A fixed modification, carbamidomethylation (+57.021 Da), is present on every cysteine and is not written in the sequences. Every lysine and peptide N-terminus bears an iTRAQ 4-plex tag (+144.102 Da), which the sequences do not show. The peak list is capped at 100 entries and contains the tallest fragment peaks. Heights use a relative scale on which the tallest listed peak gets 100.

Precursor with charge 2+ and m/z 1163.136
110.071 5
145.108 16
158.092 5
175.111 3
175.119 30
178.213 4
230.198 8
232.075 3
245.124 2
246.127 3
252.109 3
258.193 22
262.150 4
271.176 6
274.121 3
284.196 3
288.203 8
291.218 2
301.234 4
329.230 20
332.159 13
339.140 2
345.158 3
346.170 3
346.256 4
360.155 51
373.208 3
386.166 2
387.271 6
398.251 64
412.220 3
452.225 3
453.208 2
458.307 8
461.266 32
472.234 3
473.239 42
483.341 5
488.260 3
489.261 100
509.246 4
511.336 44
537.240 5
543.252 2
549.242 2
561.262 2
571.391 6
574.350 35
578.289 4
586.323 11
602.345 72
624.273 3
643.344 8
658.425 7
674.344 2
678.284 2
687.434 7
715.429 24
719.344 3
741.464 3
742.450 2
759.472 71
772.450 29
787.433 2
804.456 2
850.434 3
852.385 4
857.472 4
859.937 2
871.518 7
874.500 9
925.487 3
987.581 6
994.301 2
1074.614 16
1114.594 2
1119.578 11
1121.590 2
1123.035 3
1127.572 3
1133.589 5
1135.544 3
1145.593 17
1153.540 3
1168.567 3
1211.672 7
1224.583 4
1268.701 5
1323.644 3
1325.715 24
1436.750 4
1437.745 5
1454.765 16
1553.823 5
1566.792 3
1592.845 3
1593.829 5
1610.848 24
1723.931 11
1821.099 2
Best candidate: LACLIGVEGGHSLDTSLAVLR (confidence 0.99)
Chemical formula: C98[13C]3H173N28[15N]O31S | Calculated mass: 2324.2644 Da | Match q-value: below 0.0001 | Protein match: Dipeptidase 3 (Dpep3, Q9DA79) | Protein's organism: Mus musculus | Measured neutral mass: 2324.257 Da
Matched peaks:
m/z 110.07: imm(H)
m/z 145.11: whole tag
m/z 158.09: y1-NH3+
m/z 175.12: y1+
m/z 230.20: a1+
m/z 232.08: int(AC)
m/z 246.13: int(CL-CO)
m/z 252.11: int(GGH)
m/z 258.19: b1+
m/z 271.18: y2-NH3+
m/z 274.12: int(CL)
m/z 284.20: int(LIG)
m/z 288.20: y2+
m/z 301.23: a2+
m/z 329.23: b2+
m/z 339.14: int(GGHS)
m/z 345.16: int(ACL)
m/z 373.21: int(TSLA)
m/z 387.27: y3+
m/z 453.21: int(HSLD)
m/z 458.31: y4+
m/z 461.27: a3+
m/z 489.26: b3+
m/z 571.39: y5+
m/z 574.35: a4+
m/z 602.35: b4+
m/z 658.43: y6+
m/z 687.43: a5+
m/z 715.43: b5+
m/z 741.46: y7-H2O+
m/z 742.45: y7-NH3+
m/z 759.47: y7+
m/z 772.45: b6+
m/z 857.47: y8-NH3+
m/z 871.52: b7+
m/z 874.50: y8+
m/z 925.49: b17-H2O++
m/z 987.58: y9+
m/z 1074.61: y10+
m/z 1114.59: b10+
m/z 1211.67: y11+
m/z 1268.70: y12+
m/z 1325.72: y13+
m/z 1436.75: y14-H2O+
m/z 1437.75: y14-H2O+ iso1
m/z 1454.77: y14+
m/z 1553.82: y15+
m/z 1566.79: b14+
m/z 1592.85: y16-H2O+
m/z 1593.83: y16-NH3+
m/z 1610.85: y16+
m/z 1723.93: y17+

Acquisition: Biological source: Mus musculus. Recorded for this sample: material: sperm; itraq mix: Cmtm4 knockout and wild type. Cleavage enzyme: trypsin. The instrument used was Q Exactive.